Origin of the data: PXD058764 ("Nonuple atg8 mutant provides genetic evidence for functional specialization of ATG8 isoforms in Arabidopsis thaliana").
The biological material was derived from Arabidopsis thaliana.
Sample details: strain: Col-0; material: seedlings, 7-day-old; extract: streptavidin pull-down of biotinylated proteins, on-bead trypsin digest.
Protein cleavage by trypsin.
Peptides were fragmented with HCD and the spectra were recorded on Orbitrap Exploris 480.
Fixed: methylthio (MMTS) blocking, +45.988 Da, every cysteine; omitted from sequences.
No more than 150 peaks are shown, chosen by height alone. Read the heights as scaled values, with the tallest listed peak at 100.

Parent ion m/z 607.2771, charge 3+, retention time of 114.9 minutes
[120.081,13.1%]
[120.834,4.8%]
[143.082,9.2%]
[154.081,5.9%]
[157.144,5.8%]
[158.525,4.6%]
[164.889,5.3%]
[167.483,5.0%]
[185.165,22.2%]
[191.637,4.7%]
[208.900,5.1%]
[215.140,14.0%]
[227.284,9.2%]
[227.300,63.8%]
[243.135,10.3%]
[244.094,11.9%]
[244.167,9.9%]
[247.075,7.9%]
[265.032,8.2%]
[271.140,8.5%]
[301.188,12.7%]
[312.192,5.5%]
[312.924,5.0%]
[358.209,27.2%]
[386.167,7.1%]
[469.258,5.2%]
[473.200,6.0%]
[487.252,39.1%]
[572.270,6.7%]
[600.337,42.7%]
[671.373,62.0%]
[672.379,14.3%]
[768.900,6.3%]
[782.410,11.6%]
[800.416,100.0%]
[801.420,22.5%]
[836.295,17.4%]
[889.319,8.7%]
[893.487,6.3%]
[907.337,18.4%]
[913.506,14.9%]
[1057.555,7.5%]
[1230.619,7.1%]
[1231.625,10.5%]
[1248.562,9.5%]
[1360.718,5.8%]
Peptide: AAQDSVCDAIEAIEGGPK 99%
Chemical formula: C74H122N20O29S2 | Theoretical neutral mass: 1818.8128 Da | Intensity explained: 69% | Bond coverage: 14 of 17 | Residues the ladder does not order: C7-D8, P17-K18
Interpreted peaks:
- 800.42: y8
- 671.37: y7
- 600.34: y6
- 487.25: y5
- 358.21: y4
- 801.42: y8+i
- 907.34: b9
- 836.30: b8
- 913.51: y9
- 672.38: y7+i
- 215.14: int(IE-CO)
- 301.19: y3
- 244.09: int(QD)
- 782.41: y8-H2O
- 243.14: int(IE)
- 244.17: y2
- 1248.56: y12
- 143.08: b2
- 889.32: b9-H2O
- 271.14: b3
- 265.03: int(CD)
- 386.17: b4
- 572.27: b6
- 473.20: b5